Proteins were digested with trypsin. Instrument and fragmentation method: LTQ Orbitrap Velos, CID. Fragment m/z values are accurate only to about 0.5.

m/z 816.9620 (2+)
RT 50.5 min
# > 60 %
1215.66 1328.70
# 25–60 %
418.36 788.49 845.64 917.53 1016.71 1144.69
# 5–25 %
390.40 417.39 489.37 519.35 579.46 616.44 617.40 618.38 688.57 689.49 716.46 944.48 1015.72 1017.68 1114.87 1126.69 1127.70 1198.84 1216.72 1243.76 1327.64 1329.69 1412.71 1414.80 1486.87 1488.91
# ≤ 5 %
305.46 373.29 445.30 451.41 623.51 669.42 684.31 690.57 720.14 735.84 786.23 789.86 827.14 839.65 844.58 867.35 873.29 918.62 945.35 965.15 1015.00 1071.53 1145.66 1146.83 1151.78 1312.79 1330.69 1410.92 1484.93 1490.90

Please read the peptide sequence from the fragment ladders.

In neutral form, the 2+ precursor at m/z 816.9620 has a mass of 1631.909 Da.

With water plus a proton (19.018) as the starting point, the y ladder from the C-terminus reads:
y? 519.35: +500.33 = a gap, not read here
y? 618.38: +99.03 = V
y? 689.49: +71.11 = A
y? 788.49: +99.00 = V
y? 917.53: +129.04 = E
y? 1016.71: +99.18 = V
y? 1144.69: +127.98 = Q
y? 1215.66: +70.97 = A
The gap from the last y ion to the whole peptide (MH+) is 417.26, which corresponds to L/I with the terminal +304.21

b ladder from the N-terminus, baseline proton = 1.007:
b1 418.36: +417.35 = L/I with the terminal +304.21
b2 489.37: +71.01 = A
b3 617.40: +128.03 = Q
b4 716.46: +99.06 = V
b5 845.64: +129.18 = E
b7 1015.72: +170.08 = a mass that would fit A + V, or G + L/I
b8 1114.87: +99.15 = V
b9 1243.76: +128.89 = E
Final b -> MH+ less water: 371.15 = a gap, not read here

Combined: (+304.21)-LAQVEVAVE{371.15}. These steps give only the mass of each gap. Read L as L or I.

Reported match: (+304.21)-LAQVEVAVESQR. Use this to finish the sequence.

371.15 Da is SQR, whose residues add up to 371.192.
The peptide's calculated mass is 1631.915 Da.

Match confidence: 0.99
Annotation: y3-NH3+ at 373.29, a1+ at 390.40, b1+ at 418.36, b2+ at 489.37, y4+ at 519.35, b3+ at 617.40, y5+ at 618.38, a4+ at 688.57, y6+ at 689.49, y6+ M+1 at 690.57, b4+ at 716.46, y7+ at 788.49, b5+ at 845.64, y8+ at 917.53, y8+ M+1 at 918.62, b7+ at 1015.72, y9+ at 1016.71, y9+ M+1 at 1017.68, b8+ at 1114.87, y10-H2O+ at 1126.69, y10-NH3+ at 1127.70, y10+ at 1144.69, y10+ M+1 at 1145.66, y11+ at 1215.66, y11+ M+1 at 1216.72, b9+ at 1243.76, b10-H2O+ at 1312.79